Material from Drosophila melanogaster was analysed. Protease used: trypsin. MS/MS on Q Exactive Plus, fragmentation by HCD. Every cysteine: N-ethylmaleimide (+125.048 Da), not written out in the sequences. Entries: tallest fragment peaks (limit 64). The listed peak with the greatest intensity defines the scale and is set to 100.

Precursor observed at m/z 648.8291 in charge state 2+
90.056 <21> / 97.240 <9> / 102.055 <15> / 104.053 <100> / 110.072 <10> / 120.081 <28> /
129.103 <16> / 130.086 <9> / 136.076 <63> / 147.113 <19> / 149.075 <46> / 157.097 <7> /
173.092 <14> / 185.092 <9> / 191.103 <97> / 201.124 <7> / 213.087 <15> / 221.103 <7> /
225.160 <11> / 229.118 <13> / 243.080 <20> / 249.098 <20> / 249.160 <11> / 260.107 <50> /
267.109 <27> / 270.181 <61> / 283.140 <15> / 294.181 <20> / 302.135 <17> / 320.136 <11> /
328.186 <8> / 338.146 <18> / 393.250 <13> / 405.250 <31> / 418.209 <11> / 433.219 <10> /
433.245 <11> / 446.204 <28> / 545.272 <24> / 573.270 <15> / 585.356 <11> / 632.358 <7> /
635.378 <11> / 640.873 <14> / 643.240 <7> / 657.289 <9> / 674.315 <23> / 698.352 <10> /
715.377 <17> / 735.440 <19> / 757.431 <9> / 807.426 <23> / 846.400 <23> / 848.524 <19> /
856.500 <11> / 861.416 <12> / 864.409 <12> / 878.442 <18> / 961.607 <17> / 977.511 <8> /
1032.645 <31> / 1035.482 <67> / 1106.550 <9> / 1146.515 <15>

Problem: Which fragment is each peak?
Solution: 90.06 -> y1; 191.10 -> y2; 864.41 -> y8; 157.10 -> b2; 270.18 -> b3; 433.25 -> b4; 715.38 -> b7; 878.44 -> b8; 977.51 -> b9; 1106.55 -> b10; 173.09 -> y2-H2O; 302.14 -> y3-H2O; 846.40 -> y8-H2O; 698.35 -> b7-NH3; 861.42 -> b8-NH3; 129.10 -> a2; 405.25 -> a4; 283.14 -> int(PAN); 446.20 -> int(YPAN); 545.27 -> int(PANYV); 674.32 -> int(PANYVE); 102.06 -> imm. E; 136.08 -> imm. Y

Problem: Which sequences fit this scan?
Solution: VGLYPANYVETA
Est. probability: 0.99
Further peaks fit a co-eluting peptide: MQCGDLEVFK (2+), giving 147.11 -> y1; 260.11 -> b2; 294.18 -> y2; 393.25 -> y3; 635.38 -> y5; 807.43 -> y7; 1035.48 -> y8